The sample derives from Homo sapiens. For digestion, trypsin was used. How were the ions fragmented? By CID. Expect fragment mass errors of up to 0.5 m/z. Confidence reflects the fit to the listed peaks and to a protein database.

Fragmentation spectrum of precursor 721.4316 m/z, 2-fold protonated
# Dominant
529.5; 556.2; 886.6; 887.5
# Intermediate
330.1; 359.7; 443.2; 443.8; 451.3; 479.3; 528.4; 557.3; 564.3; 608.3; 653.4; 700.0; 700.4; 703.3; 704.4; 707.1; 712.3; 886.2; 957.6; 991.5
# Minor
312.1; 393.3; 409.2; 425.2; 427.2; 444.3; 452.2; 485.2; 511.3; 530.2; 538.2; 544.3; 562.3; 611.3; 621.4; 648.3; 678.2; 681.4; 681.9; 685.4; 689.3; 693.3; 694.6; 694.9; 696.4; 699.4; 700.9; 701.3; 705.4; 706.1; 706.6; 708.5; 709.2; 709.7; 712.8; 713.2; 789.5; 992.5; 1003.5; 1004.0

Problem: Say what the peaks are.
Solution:
451.3	y1
564.3	y2
621.4	y3
789.5	y5
886.6	y6
443.8	y6^2
957.6	y7
485.2	b4
556.2	b5
653.4	b6
991.5	b10
700.4	y4-18
538.2	b5-18
528.4	a5
696.4	a7
712.3	p-18^2
452.2	y1 M+1
557.3	b5 M+1
887.5	y6 M+1
992.5	b10 M+1

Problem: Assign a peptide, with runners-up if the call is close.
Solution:
  IIEEAPAPGIK(+304.21) | almost certain

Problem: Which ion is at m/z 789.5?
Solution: At m/z 789.5 the ion is y5, which denotes the last 5 residues (APGIK), charge 1+.

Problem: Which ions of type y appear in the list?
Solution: y1, y2, y3, y5, y6 and y7.